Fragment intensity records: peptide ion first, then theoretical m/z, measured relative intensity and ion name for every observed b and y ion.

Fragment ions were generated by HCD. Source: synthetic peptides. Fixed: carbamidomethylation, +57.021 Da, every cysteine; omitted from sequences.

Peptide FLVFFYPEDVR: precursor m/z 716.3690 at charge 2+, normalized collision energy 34
175.119 | 31 [y1+]; 261.160 | 100 [b2+]; 274.187 | 83 [y2+]; 308.158 | 3 [y5++]; 360.228 | 18 [b3+];
389.214 | 7 [y3+]; 389.690 | 1 [y6++]; 507.297 | 4 [b4+]; 518.257 | 1 [y4+]; 615.310 | 62 [y5+];
778.373 | 53 [y6+]; 925.441 | 71 [y7+]; 1072.510 | 99 [y8+]; 1171.578 | 43 [y9+]; 1284.662 | 3 [y10+]

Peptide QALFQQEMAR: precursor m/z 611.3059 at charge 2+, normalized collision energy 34
175.119 | 100 [y1+]; 200.103 | 35 [b2+]; 246.156 | 15 [y2+]; 313.187 | 29 [b3+]; 377.197 | 17 [y3+];
506.239 | 21 [y4+]; 634.298 | 62 [y5+]; 716.373 | 8 [b6+]; 762.356 | 78 [y6+]; 909.425 | 100 [y7+];
1022.509 | 68 [y8+]; 1093.546 | 25 [y9+]

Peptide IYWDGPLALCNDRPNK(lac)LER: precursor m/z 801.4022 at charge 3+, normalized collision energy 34
175.119 | 100 [y1+]; 277.155 | 44 [b2+]; 304.162 | 7 [y2+]; 417.246 | 5 [y3+]; 463.234 | 3 [b3+];
492.783 | 35 [y7++]; 550.296 | 4 [y8++]; 578.261 | 5 [b4+]; 607.318 | 3 [y9++]; 617.362 | 4 [y4+];
828.457 | 39 [y6+]; 912.973 | 79 [y15++]; 984.559 | 28 [y7+]; 1099.585 | 2 [y8+]

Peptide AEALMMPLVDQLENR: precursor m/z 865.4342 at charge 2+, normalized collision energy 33
175.119 | 46 [y1+]; 289.162 | 13 [y2+]; 418.204 | 5 [y3+]; 531.289 | 6 [y4+]; 659.347 | 15 [y5+];
774.374 | 30 [y6+]; 873.442 | 15 [y7+]; 986.527 | 6 [y8+]; 1083.579 | 100 [y9+]

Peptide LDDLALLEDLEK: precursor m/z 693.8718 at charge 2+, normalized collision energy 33
147.113 | 19 [y1+]; 229.118 | 70 [b2+]; 276.155 | 22 [y2+]; 344.145 | 100 [b3+]; 389.239 | 38 [y3+];
457.229 | 8 [b4+]; 504.266 | 19 [y4+]; 528.266 | 15 [b5+]; 633.309 | 26 [y5+]; 746.393 | 50 [y6+];
859.477 | 59 [y7+]; 930.514 | 65 [y8+]; 1043.598 | 14 [y9+]; 1158.625 | 30 [y10+]; 1273.652 | 11 [y11+]

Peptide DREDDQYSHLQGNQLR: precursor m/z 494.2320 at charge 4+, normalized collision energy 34
175.119 | 100 [y1+]; 258.606 | 3 [b4++]; 272.135 | 22 [b2+]; 288.203 | 39 [y2+]; 316.120 | 9 [b5++];
401.178 | 29 [b3+]; 416.262 | 33 [y3+]; 483.267 | 37 [y8++]; 516.205 | 72 [b4+]; 526.783 | 38 [y9++];
530.305 | 15 [y4+]; 573.726 | 9 [b9++]; 587.326 | 58 [y5+]; 608.315 | 36 [y10++]; 631.232 | 92 [b5+];
694.297 | 3 [b11++]; 715.385 | 74 [y6+]; 722.808 | 4 [b12++]; 759.290 | 40 [b6+]; 828.469 | 76 [y7+];
965.528 | 8 [y8+]; 1009.386 | 6 [b8+]; 1052.560 | 4 [y9+]; 1146.445 | 2 [b9+]

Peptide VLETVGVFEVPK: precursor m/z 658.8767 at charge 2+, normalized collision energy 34
147.113 | 16 [y1+]; 213.160 | 84 [b2+]; 244.166 | 100 [y2+]; 342.202 | 19 [b3+]; 343.234 | 20 [y3+];
388.221 | 2 [y7++]; 443.250 | 12 [b4+]; 472.277 | 12 [y4+]; 619.345 | 27 [y5+]; 718.413 | 9 [y6+];
775.435 | 59 [y7+]; 874.503 | 21 [y8+]; 974.519 | 17 [b9+]; 975.551 | 35 [y9+]; 1104.594 | 39 [y10+];
1217.678 | 5 [y11+]

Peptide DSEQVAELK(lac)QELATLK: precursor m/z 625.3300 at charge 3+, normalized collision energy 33
147.113 | 27 [y1+]; 203.066 | 16 [b2+]; 260.197 | 21 [y2+]; 332.109 | 14 [b3+]; 361.245 | 33 [y3+];
432.282 | 22 [y4+]; 460.167 | 41 [b4+]; 501.795 | 17 [y8++]; 545.366 | 36 [y5+]; 558.337 | 9 [y9++];
559.236 | 25 [b5+]; 630.273 | 15 [b6+]; 674.408 | 62 [y6+]; 759.316 | 18 [b7+]; 802.467 | 100 [y7+];
872.400 | 10 [b8+]; 1002.583 | 40 [y8+]; 1115.667 | 16 [y9+]; 1315.747 | 8 [y11+]

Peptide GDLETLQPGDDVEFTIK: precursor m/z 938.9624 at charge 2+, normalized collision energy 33
147.113 | 4 [y1+]; 173.056 | 3 [b2+]; 260.197 | 5 [y2+]; 286.140 | 21 [b3+]; 361.245 | 8 [y3+];
415.182 | 8 [b4+]; 508.313 | 16 [y4+]; 516.230 | 13 [b5+]; 560.780 | 3 [y10++]; 629.314 | 8 [b6+];
637.356 | 13 [y5+]; 736.424 | 10 [y6+]; 757.373 | 2 [b7+]; 851.451 | 8 [y7+]; 966.478 | 3 [y8+];
1023.499 | 7 [y9+]; 1120.552 | 100 [y10+]; 1248.611 | 4 [y11+]; 1361.695 | 5 [y12+]; 1462.742 | 3 [y13+]

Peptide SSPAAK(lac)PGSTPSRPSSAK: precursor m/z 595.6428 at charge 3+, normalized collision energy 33
147.113 | 5 [y1+]; 175.071 | 6 [b2+]; 218.150 | 2 [y2+]; 272.124 | 1 [b3+]; 305.182 | 1 [y3+];
343.161 | 5 [b4+]; 414.198 | 2 [b5+]; 415.230 | 6 [y8++]; 428.214 | 1 [b9++]; 465.754 | 2 [y9++];
489.267 | 3 [y5+]; 509.270 | 2 [y10++]; 537.781 | 4 [y11++]; 586.307 | 100 [y12++]; 614.314 | 1 [b6+];
645.368 | 1 [y6+]; 686.365 | 19 [y13++]; 697.357 | 1 [b14++]; 721.884 | 13 [y14++]; 732.400 | 1 [y7+];
757.402 | 14 [y15++]; 784.389 | 1 [b16++]; 805.928 | 11 [y16++]; 829.453 | 24 [y8+]; 930.500 | 5 [y9+];
1017.532 | 3 [y10+]; 1074.554 | 8 [y11+]; 1171.607 | 46 [y12+]; 1296.654 | 1 [b13+]; 1371.723 | 1 [y13+];
1442.760 | 1 [y14+]

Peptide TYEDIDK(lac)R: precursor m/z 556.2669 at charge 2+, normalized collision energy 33
175.119 | 17 [y1+]; 265.118 | 28 [b2+]; 375.235 | 60 [y2+]; 394.161 | 3 [b3+]; 490.262 | 17 [y3+];
509.188 | 2 [b4+]; 603.346 | 24 [y4+]; 718.373 | 52 [y5+]; 847.416 | 100 [y6+]; 1010.479 | 8 [y7+]

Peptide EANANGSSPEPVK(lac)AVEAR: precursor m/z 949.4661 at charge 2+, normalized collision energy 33
175.119 | 15 [y1+]; 201.087 | 5 [b2+]; 246.156 | 18 [y2+]; 315.130 | 18 [b3+]; 375.199 | 13 [y3+];
474.267 | 9 [y4+]; 545.304 | 20 [y5+]; 745.420 | 22 [y6+]; 941.541 | 68 [y8+]; 1167.637 | 100 [y10+];
1254.669 | 20 [y11+]; 1341.701 | 25 [y12+]; 1398.722 | 22 [y13+]